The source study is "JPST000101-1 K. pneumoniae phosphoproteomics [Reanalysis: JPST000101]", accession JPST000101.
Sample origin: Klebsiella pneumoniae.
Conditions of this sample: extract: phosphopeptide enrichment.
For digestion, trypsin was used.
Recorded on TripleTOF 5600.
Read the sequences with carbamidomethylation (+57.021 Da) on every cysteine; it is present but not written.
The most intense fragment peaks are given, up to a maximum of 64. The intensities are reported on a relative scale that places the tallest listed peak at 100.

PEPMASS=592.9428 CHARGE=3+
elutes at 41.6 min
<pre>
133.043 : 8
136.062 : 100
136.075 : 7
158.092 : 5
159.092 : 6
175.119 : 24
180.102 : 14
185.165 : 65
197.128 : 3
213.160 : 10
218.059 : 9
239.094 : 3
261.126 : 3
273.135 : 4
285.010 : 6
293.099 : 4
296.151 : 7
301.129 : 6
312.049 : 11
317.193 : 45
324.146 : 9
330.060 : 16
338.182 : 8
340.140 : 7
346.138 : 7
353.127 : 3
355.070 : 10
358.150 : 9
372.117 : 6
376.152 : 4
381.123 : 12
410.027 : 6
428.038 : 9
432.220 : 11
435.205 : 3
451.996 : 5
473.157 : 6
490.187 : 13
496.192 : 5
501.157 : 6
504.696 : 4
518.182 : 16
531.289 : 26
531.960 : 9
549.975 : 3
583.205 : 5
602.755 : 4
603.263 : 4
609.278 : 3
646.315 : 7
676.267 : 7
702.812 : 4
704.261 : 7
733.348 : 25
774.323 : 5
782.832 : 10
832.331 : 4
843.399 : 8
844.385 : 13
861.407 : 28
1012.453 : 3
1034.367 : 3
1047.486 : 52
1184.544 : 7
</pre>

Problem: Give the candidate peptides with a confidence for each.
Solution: VICGYHWQSDVDAAR - high

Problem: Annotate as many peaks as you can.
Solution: 133.043 immonium C(cam) | 136.075 immonium Y | 158.092 y1-NH3 | 159.092 immonium W | 175.119 y1 | 185.165 a2 | 213.160 b2 | 218.059 internal-CG | 273.135 internal-YH-CO | 296.151 internal-HW-CO | 301.129 internal-YH | 317.193 y3 | 324.146 internal-HW | 358.150 internal-GYH | 381.123 internal-CGY | 432.220 y4 | 518.182 internal-CGYH | 531.289 y5 | 646.315 y6 | 702.812 y12 2+ | 733.348 y7 | 774.323 y13-NH3 2+ | 782.832 y13 2+ | 843.399 y8-H2O | 844.385 y8-NH3 | 861.407 y8 | 1047.486 y9 | 1184.544 y10

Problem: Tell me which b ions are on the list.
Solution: b2.

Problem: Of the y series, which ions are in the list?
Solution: y1, y3, y4, y5, y6, y7, y8, y9, y10, y12 and y13.

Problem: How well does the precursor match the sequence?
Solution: m/z (calc) = 592.9423; error = +0.9 ppm.